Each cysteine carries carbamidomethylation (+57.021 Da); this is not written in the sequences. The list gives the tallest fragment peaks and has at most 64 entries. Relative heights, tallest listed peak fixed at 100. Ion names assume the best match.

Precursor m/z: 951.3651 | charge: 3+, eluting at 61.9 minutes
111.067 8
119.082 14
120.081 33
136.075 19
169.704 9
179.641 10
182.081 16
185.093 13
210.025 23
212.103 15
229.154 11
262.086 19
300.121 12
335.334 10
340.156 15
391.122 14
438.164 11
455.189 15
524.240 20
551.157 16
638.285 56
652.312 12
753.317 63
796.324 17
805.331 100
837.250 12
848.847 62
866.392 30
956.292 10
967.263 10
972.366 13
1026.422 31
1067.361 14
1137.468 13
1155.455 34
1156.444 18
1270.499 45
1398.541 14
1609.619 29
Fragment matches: 120.08: immonium F, 136.08: immonium Y, 182.08: y1+, 185.09: internal SP, 212.10: internal PN, 262.09: b2+, 391.12: b3+, 455.19: internal PNQD, 524.24: y4+, 551.16: b4+, 638.29: y5+, 753.32: y6+, 796.32: y13-H2O++, 805.33: y13++, 837.25: b7+, 848.85: y14++, 866.39: y7+, 1026.42: y8+, 1067.36: b9-H2O+, 1137.47: y9-H2O+, 1155.46: y9+, 1270.50: y10+, 1398.54: y11+
Match: TCECNDGFTASPNQDECLDNREGY - high
Mods: only the fixed ones
Precursor mass error: -0.7 ppm
Intensity explained: 75%
Bonds covered: 15 of 23
Protein: Fibrillin-1 (FBN1, P35555)
Residues: 2315-2338
Measured neutral mass: 2851.073 Da

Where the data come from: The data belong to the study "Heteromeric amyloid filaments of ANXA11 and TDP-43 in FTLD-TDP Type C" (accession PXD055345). The analysed material came from Homo sapiens. The sample: material: prefrontal cortex, sarkosyl-insoluble filament extract; clinical group: FTLD-TDP type C; extract: sarkosyl-insoluble, chymotrypsin digest; fraction: 1. Proteins were subjected to digestion with chymotrypsin. Instrument used: Q Exactive Plus. Fragmentation used: HCD.